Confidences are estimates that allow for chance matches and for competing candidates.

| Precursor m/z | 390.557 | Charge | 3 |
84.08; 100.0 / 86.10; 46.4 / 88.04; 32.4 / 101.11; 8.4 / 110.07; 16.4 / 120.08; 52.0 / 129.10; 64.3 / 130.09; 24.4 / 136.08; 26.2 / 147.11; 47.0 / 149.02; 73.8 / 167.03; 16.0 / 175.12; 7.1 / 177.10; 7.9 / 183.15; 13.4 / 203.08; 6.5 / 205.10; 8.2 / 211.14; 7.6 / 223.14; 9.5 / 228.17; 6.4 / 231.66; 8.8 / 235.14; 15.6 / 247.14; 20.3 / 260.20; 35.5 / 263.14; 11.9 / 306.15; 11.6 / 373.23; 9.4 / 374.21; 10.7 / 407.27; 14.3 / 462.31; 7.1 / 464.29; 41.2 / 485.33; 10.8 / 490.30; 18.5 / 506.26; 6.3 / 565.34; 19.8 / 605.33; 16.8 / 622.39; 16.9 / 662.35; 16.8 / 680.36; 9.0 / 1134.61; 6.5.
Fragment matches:
ion	m/z
y(1)	147.11
y(2)	260.20
y(3)	407.27
y(4)	464.29
y(5)	565.34
y(6)	680.36
b(2)	228.17
b(4)	490.30
b(5)	605.33
y(1)-H2O	129.10
y(1)-NH3	130.09
y(6)-H2O	662.35
b(2)-NH3	211.14
b(3)-H2O	373.23
b(3)-NH3	374.21
a(1)	101.11
a(4)	462.31
internal GF-CO	177.10
internal GF	205.10
internal VY-CO	235.14
internal VY	263.14
internal TGF	306.15
immonium K-NH3	84.08
immonium L/I	86.10
immonium D	88.04
immonium F	120.08
immonium Y	136.08
First choice: KVYVDTGFLK
Confidence: 0.99
Alternative assignments: none found
Mods: none
Chemical formula: C56H88N12O15
Calculated mass: 1168.6492 Da
Intensity explained: 76%
Backbone bonds with an ion: 7 of 9
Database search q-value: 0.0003
Protein: Acid phosphatase (NEMVEDRAFT_v1g239170, A7RLP2)
Order not shown by the fragments: K1-V2, Y3-V4

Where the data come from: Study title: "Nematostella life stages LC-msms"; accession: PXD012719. The origin of the sample is Nematostella vectensis. Proteins were proteolysed with trypsin. Instrument: Q Exactive. Multiply charged fragments may be listed at their singly charged m/z, since the data were charge-deconvoluted.